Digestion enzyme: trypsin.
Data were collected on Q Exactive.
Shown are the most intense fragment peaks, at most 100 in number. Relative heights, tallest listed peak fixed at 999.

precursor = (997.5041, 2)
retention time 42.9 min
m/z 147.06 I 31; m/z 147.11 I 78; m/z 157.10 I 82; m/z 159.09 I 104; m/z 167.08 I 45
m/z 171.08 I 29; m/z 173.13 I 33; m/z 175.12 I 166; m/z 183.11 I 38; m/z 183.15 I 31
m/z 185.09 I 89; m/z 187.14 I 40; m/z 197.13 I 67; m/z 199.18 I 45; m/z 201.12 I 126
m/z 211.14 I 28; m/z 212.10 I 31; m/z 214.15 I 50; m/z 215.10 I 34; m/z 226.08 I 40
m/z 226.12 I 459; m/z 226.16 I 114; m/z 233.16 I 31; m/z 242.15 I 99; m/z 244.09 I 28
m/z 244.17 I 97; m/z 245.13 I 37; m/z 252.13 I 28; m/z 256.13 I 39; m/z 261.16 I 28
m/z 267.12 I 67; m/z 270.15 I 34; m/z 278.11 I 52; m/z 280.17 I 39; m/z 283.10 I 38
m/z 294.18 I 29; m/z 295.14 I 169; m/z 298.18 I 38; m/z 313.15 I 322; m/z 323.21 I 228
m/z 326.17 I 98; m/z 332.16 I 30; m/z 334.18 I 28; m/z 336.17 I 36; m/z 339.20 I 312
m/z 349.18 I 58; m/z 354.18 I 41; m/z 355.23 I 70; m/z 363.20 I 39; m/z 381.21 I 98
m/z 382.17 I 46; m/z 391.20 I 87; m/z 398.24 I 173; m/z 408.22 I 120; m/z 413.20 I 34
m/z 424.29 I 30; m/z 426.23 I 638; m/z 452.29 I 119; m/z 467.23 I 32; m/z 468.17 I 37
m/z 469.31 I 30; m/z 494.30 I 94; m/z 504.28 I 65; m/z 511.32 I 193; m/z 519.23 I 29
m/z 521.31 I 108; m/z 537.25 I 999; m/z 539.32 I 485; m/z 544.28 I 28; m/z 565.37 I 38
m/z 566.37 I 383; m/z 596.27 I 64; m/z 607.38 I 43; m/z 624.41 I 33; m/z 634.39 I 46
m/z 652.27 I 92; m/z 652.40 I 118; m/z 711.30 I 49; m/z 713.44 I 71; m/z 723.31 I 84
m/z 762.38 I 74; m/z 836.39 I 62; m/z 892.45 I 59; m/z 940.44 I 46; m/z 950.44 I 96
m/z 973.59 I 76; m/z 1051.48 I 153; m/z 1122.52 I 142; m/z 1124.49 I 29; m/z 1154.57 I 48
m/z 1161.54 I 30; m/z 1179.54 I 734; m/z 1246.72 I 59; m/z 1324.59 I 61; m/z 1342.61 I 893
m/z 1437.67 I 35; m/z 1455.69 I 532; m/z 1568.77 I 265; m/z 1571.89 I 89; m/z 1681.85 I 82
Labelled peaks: 157.10 -> a2 | 167.08 -> b2-H2O | 175.12 -> y1 | 185.09 -> b2 | 214.15 -> int. QL-CO | 226.12 -> int. PQ | 242.15 -> int. QL | 244.09 -> int. ADG | 245.13 -> y2-NH3 | 295.14 -> b3-H2O | 313.15 -> b3 | 332.16 -> y3-NH3 | 334.18 -> int. IYG | 339.20 -> int. PQL | 349.18 -> y3 | 355.23 -> int. QLL | 398.24 -> a4 | 408.22 -> b4-H2O | 426.23 -> b4 | 452.29 -> int. PQLL | 511.32 -> a5 | 519.23 -> y5-H2O | 521.31 -> b5-H2O | 537.25 -> y5 | 539.32 -> b5 | 565.37 -> int. PQLLI | 624.41 -> a6 | 634.39 -> b6-H2O | 652.27 -> y6 | 652.40 -> b6 | 723.31 -> y7 | 836.39 -> y8 | 950.44 -> y9 | 1051.48 -> y10 | 1122.52 -> y11 | 1161.54 -> y12-H2O | 1179.54 -> y12 | 1324.59 -> y13-H2O | 1342.61 -> y13 | 1455.69 -> y14 | 1568.77 -> y15 | 1681.85 -> y16
Top hit: SPQLLIYGATNLADGMSSR (confidence 99%)
Chemical formula: C85H140N24O29S
Matched intensity: 70%
Cleavages seen: 15 of 18
Precursor neutral mass: 1992.994 Da
Order not shown by the fragments: S1-P2, G15-M16